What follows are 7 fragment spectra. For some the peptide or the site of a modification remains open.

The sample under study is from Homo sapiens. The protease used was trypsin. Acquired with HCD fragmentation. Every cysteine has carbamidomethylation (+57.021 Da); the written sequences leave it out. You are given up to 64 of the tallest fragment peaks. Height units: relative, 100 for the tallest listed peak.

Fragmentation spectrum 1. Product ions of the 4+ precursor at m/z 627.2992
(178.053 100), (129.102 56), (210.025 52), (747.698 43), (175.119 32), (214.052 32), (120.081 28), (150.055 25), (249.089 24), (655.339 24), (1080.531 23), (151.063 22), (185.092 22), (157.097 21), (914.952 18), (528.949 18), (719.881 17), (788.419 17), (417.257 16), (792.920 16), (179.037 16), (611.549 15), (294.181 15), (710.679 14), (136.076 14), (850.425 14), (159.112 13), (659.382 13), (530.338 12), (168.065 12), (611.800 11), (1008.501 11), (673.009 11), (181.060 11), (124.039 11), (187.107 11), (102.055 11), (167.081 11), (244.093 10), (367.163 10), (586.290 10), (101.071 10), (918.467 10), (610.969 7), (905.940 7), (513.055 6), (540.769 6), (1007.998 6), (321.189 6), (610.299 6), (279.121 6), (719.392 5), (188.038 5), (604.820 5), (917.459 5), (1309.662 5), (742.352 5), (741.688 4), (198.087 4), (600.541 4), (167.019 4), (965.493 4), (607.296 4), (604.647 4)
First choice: TM[Oxidation]QDSVEDFKTKYEEEINKR (0.99)
Explained intensity: 39%; Bond coverage: 16 of 19; Protein's organism: Homo sapiens; Measured neutral mass: 2505.168 Da
Fragment annotation: 175.119: y1, 120.081: imm(F), 249.089: b2, 655.339: y10++, 1080.531: y8, 185.092: b2-CH4SO, 914.952: y14++, 528.949: y12+++, 788.419: y6, 417.257: y3, 792.920: y12++, 710.679: y17+++, 136.076: imm(Y), 850.425: y13++, 659.382: y5, 530.338: y4, 1008.501: y16++ isotope, 102.055: imm(E), 101.071: imm(Q), 905.940: y14-H2O++, 540.769: y8++, 1007.998: y16++, 321.189: y5-H2O++, 610.299: y14+++, 719.392: y11++, 604.820: y9++, 917.459: y7, 1309.662: y10

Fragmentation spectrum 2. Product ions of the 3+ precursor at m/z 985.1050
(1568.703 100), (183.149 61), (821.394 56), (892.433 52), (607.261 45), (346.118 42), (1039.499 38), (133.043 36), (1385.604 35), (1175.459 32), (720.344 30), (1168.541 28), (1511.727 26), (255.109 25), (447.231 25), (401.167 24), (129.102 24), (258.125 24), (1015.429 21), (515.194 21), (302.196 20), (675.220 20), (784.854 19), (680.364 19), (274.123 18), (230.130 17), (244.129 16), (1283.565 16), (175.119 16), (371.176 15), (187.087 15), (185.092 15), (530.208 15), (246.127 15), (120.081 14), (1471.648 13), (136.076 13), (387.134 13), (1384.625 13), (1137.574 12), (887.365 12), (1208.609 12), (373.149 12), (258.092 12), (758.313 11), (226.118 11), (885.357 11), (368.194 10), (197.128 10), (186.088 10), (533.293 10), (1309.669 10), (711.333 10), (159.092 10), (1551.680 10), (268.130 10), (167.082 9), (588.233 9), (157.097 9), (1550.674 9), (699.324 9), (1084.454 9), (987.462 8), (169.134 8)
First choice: AWN[Deamidated]KPCEQCPIPSTDEFATLCGSQR (0.99)
Explained intensity: 68%; Bond coverage: 17 of 24; Protein's organism: Homo sapiens; Measured neutral mass: 2952.293 Da
Fragment annotation: 1568.703: y14, 821.394: y7, 892.433: y8, 607.261: y5, 1039.499: y9, 133.043: imm(C(cam)), 1385.604: b11, 1175.459: b9, 720.344: y6, 1168.541: y10, 447.231: y4, 401.167: internal PSTD, 258.125: b2, 1015.429: b8, 515.194: internal PCEQ, 675.220: internal PCEQC, 784.854: y14++, 274.123: internal LC, 230.130: a2, 244.129: internal N[Deamidated]K, 1283.565: y11, 175.119: y1, 371.176: internal CPI, 185.092: internal PS, 530.208: internal PSTDE, 246.127: internal LC-CO, 120.081: imm(F), 1471.648: y13, 387.134: internal PCE, 1384.625: y12, 887.365: b7, 373.149: b3, 258.092: internal PC, 159.092: imm(W), 1551.680: b13-H2O, 167.082: internal PS-H2O, 588.233: b9++, 157.097: internal PS-CO

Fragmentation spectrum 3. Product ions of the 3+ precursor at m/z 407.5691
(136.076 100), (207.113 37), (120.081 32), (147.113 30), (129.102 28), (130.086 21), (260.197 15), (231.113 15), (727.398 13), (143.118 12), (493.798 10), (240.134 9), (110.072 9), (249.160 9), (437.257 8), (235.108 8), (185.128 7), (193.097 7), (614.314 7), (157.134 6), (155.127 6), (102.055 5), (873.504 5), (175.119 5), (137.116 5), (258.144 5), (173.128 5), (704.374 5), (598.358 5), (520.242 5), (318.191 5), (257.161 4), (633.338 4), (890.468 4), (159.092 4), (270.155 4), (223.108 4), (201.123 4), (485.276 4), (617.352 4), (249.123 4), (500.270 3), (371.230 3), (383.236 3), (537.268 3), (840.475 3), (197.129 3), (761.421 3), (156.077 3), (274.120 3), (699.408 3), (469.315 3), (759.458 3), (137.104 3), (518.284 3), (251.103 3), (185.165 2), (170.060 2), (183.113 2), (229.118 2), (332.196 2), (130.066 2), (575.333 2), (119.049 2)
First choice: AYIKLNQ[Deamidated]LEK (0.75) or AYIKLN[Deamidated]QLEK (0.20)
The site of the modification is ambiguous.
Protein's organism: Homo sapiens; Measured neutral mass: 1219.685 Da
Fragment annotation for the leading candidate: 136.076: imm(Y), 207.113: a2, 147.113: y1, 129.102: y1-H2O, 130.086: y1-NH3, 727.398: y6-H2O, 493.798: y8++, 437.257: y7++, 235.108: b2, 614.314: y5-H2O, 102.055: imm(E), 873.504: y7, 258.144: y2-H2O, 485.276: internal KLNQ[Deamidated], 500.270: y4-H2O, 371.230: y3-H2O, 469.315: internal IKLN, 518.284: y4, 130.066: y2-NH3++, 575.333: y9++

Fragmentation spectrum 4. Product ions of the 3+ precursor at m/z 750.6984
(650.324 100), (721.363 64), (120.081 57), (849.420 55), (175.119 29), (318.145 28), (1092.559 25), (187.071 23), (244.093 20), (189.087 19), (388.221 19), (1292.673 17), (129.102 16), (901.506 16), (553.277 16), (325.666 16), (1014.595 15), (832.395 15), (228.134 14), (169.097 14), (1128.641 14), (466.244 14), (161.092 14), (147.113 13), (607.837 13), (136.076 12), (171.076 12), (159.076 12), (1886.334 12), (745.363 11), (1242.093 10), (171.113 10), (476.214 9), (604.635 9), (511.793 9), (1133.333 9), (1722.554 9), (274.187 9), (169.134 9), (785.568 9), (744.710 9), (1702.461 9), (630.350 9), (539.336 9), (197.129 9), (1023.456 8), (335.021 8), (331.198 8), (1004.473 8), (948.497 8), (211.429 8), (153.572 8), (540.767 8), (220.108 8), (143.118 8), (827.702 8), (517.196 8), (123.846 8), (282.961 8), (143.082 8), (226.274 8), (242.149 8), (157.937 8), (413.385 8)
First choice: STFSTN[Deamidated]YRSLGSVQAPSYGAR (0.95)
Explained intensity: 56%; Bond coverage: 10 of 20; Protein's organism: Homo sapiens; Measured neutral mass: 2249.073 Da
Fragment annotation: 650.324: y6, 721.363: y7, 120.081: imm(F), 849.420: y8, 175.119: y1, 318.145: b3-H2O, 1092.559: y11, 189.087: b2, 1292.673: y13, 553.277: y5, 325.666: y6++, 832.395: y8-NH3, 228.134: internal VQ, 169.097: internal AP, 466.244: y4, 161.092: a2, 136.076: imm(Y), 171.076: b2-H2O, 171.113: internal LG, 476.214: internal PSYGA, 948.497: y9, 143.118: internal LG-CO

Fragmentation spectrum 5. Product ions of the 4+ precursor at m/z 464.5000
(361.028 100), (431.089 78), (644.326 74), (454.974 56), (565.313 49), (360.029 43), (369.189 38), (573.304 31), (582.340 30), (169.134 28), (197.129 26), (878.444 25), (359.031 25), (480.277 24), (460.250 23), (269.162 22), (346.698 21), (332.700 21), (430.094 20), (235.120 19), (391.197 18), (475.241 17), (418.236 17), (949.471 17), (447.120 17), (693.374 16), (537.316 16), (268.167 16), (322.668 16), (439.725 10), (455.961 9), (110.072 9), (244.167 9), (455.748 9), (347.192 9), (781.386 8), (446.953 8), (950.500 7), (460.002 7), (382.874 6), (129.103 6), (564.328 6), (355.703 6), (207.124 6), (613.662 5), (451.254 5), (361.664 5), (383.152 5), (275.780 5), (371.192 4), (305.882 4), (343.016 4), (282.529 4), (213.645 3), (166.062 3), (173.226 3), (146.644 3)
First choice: QTRPVQPVAPHPESSPK (0.90)
Explained intensity: 54%; Bond coverage: 8 of 16; Protein's organism: Homo sapiens; Measured neutral mass: 1853.971 Da
Fragment annotation: 644.326: y6, 565.313: b5-NH3, 369.189: b3-NH3, 573.304: y11++, 582.340: b5, 169.134: internal PV-CO, 197.129: internal PV, 878.444: y8, 480.277: b9-H2O++, 460.250: p-NH3++++, 346.698: b6-H2O++, 235.120: internal PH, 391.197: y7++, 475.241: y9++, 418.236: y4, 949.471: y9, 693.374: b6-NH3, 268.167: internal PVA, 322.668: y6++, 439.725: y8++, 110.072: imm(H), 244.167: y2, 347.192: b6-NH3++, 781.386: y7, 460.002: p-H2O++++, 129.103: y1-H2O, 564.328: b5-H2O, 355.703: b6++, 207.124: internal PH-CO

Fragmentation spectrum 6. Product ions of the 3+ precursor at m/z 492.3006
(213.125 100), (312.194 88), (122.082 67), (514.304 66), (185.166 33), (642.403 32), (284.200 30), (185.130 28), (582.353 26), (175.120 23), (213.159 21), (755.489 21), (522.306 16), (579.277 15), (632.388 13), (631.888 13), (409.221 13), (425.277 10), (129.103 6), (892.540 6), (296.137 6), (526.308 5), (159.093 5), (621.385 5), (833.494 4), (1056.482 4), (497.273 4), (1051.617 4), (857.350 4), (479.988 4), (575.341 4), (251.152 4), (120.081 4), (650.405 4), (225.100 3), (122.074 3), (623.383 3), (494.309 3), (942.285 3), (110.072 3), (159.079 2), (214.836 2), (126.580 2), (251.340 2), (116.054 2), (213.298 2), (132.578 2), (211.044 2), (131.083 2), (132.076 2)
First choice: [Acetyl]-GIVLASHLKPLER (0.99)
Explained intensity: 68%; Bond coverage: 8 of 12; Protein's organism: Homo sapiens; Measured neutral mass: 1473.880 Da
Fragment annotation: 213.125: b2, 312.194: b3, 514.304: y4, 642.403: y5, 284.200: a3, 185.130: a2, 582.353: y10++, 175.120: y1, 755.489: y6, 632.388: y11++ isotope, 631.888: y11++, 409.221: internal LASH, 425.277: b4, 892.540: y7, 296.137: internal ASH, 833.494: b8, 497.273: y4-NH3, 251.152: internal HL, 225.100: internal SH, 110.072: imm(H), 159.079: internal AS, 131.083: internal AS-CO

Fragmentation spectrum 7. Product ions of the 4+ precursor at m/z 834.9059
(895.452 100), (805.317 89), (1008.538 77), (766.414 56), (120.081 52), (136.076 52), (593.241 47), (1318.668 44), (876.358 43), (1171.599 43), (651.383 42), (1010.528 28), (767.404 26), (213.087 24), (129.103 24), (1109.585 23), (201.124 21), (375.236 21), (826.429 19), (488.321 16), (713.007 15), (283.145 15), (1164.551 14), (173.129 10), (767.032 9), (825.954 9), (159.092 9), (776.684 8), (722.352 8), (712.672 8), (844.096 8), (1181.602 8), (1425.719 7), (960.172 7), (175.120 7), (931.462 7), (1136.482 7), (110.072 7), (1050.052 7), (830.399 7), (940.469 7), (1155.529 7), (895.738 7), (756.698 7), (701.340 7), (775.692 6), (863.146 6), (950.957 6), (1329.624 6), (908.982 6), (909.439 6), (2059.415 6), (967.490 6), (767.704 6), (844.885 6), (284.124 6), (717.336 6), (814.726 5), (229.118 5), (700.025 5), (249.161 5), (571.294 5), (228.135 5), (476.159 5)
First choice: MGFSTAPDAPYTHWKQTVFYLEDYLTVR (0.90)
Explained intensity: 53%; Bond coverage: 12 of 27; Protein's organism: Homo sapiens; Measured neutral mass: 3335.594 Da
Fragment annotation: 895.452: y7, 1008.538: y8, 766.414: y6, 120.081: imm(F), 136.076: imm(Y), 1318.668: y10, 1171.599: y9, 651.383: y5, 213.087: internal PD, 201.124: internal TV, 375.236: y3, 488.321: y4, 173.129: internal TV-CO, 159.092: imm(W), 844.096: y20+++, 1181.602: y18++, 175.120: y1, 110.072: imm(H), 830.399: p-H2O++++, 284.124: internal APD, 814.726: b21+++, 700.025: y16+++